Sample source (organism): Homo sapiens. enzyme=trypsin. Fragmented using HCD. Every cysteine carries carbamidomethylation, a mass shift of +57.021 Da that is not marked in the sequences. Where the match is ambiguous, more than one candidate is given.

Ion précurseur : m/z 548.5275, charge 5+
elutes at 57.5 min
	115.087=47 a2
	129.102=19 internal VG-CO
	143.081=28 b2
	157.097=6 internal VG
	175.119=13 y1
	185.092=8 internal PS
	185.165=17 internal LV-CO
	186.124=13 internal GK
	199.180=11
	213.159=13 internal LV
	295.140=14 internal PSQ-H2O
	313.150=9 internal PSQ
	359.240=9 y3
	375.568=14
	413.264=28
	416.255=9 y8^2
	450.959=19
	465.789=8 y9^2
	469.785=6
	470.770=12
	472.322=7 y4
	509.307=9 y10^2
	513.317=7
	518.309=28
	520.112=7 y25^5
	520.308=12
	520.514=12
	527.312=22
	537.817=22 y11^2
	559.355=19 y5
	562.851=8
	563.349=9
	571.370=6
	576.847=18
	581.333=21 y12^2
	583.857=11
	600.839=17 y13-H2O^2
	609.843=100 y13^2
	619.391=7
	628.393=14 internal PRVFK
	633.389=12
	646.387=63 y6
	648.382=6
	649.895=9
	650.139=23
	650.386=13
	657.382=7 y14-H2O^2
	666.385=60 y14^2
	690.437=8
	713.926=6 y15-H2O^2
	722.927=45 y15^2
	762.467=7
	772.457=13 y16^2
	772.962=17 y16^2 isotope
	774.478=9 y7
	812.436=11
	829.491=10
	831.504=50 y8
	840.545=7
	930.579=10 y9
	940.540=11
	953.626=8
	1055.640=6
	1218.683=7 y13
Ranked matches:
1. AAPSQPRVFKLVLLGSGSVGKSSLALR, probability 0.99
Calculated mass: 2737.5967 Da; Intensity explained: 67%; Bond coverage: 16 of 26; From protein: Ras-related protein Rab-17 (RAB17, Q9H0T7); Protein positions: 12-38; Organism: Homo sapiens; Measured neutral mass: 2737.601 Da; Stretches of unproven order: P3-L11, A25-L26